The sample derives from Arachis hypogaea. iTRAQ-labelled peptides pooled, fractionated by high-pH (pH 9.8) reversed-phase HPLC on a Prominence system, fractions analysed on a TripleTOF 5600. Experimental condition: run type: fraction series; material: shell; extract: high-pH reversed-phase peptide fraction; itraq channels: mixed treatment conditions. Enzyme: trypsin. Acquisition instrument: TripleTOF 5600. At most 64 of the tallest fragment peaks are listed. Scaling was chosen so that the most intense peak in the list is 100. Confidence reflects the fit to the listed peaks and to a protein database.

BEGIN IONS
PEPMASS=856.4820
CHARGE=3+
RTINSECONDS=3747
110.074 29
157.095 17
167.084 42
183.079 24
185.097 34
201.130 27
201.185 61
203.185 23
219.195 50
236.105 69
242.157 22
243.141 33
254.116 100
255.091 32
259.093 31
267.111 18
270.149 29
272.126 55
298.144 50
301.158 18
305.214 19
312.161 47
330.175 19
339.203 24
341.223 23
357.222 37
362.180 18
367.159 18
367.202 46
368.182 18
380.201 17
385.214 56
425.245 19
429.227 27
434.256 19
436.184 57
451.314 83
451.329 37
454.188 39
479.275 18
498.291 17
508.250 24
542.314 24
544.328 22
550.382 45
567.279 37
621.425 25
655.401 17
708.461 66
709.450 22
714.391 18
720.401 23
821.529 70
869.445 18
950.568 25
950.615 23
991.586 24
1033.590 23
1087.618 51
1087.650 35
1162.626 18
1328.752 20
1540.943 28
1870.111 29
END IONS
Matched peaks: 110.074: immonium H; 183.079: b2-H2O; 254.116: internal PSS-H2O; 270.149: a3; 272.126: internal PSS; 298.144: b3; 305.214: whole tag; 367.159: b4-H2O; 451.314: y1; 454.188: b5-H2O; 498.291: internal PSSLI; 508.250: internal QLHE; 544.328: y7^2+; 550.382: y2; 567.279: b6-H2O; 621.425: y3; 708.461: y4; 821.529: y5; 950.568: y6; 1087.650: y7; 1540.943: y11; 1870.111: y14
Interpretation: [Acetyl]-SAPSSLIESLVLQLHEISAVK[iTRAQ8plex]
Certainty: 99%
Other candidates: none found
Mass error: -11.0 ppm | Matched intensity: 41% | Backbone bonds with an ion: 10 of 20 | Protein: Uridine 5'-monophosphate synthase (Ahy_A04g018402, A0A445DDJ7) | Measured neutral mass: 2566.424 Da